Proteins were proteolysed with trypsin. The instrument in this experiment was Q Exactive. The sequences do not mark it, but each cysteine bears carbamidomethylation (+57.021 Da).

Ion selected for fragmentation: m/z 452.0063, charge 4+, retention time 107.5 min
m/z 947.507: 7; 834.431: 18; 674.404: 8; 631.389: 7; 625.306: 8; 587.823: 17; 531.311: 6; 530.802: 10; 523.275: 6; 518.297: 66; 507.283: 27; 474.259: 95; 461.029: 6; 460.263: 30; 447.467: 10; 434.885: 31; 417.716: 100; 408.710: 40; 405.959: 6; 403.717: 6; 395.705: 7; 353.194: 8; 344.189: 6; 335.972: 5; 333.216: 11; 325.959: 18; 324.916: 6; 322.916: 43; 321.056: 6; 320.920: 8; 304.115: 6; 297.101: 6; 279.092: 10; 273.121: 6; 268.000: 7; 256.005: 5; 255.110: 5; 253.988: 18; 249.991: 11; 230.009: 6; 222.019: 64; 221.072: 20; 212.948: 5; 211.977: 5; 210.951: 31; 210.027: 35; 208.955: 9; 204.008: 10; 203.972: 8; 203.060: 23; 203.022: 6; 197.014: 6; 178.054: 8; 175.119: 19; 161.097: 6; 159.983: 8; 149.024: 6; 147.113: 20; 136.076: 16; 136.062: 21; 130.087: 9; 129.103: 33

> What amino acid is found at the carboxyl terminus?
That is lysine (K).

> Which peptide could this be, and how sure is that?
RVNHPTEILNIGQSVK
Confidence in the match: firm

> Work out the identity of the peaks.
129.103	y(1)-H2O
130.087	y(1)-NH3
147.113	y(1)
255.110	int GQS-H2O
273.121	int GQS
333.216	y(3)
344.189	b(6)-H2O++
353.194	b(6)++
408.710	b(7)-H2O++
417.716	b(7)++
474.259	b(8)++
507.283	b(4)
518.297	y(5)
530.802	b(9)++
587.823	b(10)++
631.389	y(6)
834.431	b(7)
947.507	b(8)